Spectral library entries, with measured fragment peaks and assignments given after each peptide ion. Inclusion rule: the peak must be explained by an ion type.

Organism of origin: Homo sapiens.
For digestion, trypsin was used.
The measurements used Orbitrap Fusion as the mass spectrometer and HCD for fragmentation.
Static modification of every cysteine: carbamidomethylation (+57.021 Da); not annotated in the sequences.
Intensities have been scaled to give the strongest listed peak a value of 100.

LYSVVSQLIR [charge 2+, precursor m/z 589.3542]
84.045	3	Imm-Q-NH3
86.097	100	Imm-L/I
101.072	2	Imm-Q
136.076	38	Imm-Y
159.113	4	int. SV-CO
175.120	11	y1
187.109	4	int. SV
249.161	44	a2
251.104	2	int. YS
277.156	16	b2
288.204	3	y2
346.179	11	b3-H2O
364.188	7	b3
401.289	4	y3
445.250	4	b4-H2O
529.349	3	y4
616.380	29	y5
715.448	37	y6
814.519	15	y7
901.550	78	y8
1064.614	9	y9
How sure: 99%

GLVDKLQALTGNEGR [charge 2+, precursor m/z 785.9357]
129.113	4	Imm-R
143.119	14	a2
171.113	28	b2
175.121	10	y1
232.143	12	y2
242.154	3	int. LQ
244.131	27	int. DK
270.184	13	b3
343.199	6	int. VDK
357.219	3	a4
361.188	3	y3
385.212	12	b4
475.234	4	y4
513.310	8	b5
532.249	15	y5
593.831	19	y11++
598.395	4	a6
608.378	20	b6-H2O
626.391	34	b6
633.299	31	y6
651.351	18	y12++
700.882	15	y13++
746.382	39	y7
754.443	15	b7
776.934	7	precursor-H2O++
777.425	18	precursor-NH3++
817.418	70	y8
825.491	9	b8
927.469	7	y9-H2O
928.448	20	y9-NH3
938.574	6	b9
945.477	100	y9
1041.534	4	y10-NH3
1058.562	89	y10
1186.674	12	y11
1301.683	30	y12
1400.777	5	y13
How sure: 99%